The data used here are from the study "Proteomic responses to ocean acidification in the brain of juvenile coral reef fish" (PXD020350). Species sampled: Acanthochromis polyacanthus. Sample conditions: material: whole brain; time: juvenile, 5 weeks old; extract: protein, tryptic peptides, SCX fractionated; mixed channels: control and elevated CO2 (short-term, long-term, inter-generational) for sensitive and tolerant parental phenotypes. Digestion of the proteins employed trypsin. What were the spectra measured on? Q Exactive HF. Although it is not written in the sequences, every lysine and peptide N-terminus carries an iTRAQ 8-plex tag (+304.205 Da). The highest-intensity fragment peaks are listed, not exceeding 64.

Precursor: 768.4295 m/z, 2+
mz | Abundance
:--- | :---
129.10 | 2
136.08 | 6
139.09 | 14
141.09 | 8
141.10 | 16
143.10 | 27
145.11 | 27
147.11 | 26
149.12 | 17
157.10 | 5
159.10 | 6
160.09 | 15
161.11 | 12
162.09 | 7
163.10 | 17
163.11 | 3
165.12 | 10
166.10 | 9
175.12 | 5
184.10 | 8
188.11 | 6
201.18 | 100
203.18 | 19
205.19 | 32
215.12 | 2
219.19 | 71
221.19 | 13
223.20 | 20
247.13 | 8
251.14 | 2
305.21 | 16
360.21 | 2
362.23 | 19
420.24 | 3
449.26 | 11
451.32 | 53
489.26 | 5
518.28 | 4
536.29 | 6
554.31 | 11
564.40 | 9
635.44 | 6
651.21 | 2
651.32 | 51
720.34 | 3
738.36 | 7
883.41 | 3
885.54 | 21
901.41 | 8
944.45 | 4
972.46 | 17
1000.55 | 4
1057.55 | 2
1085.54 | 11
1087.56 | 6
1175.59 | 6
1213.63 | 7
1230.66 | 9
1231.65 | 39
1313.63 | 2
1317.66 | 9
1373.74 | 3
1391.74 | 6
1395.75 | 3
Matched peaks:
* 451.32 = y1+
* 885.54 = y5+
* 1000.55 = y6+
* 449.26 = b2+
* 536.29 = b3+
* 651.32 = b4+
* 738.36 = b5+
* 1085.54 = b8+
* 518.28 = b3-H2O+
* 720.34 = b5-H2O+
* 1057.55 = a8+
* 305.21 = cleaved tag
Peptide: SGSDSFTVK (0.95)
Mods: only the fixed ones | Bond coverage: 5 of 8 | Residues whose order the peaks leave open: S1-G2, F6-V8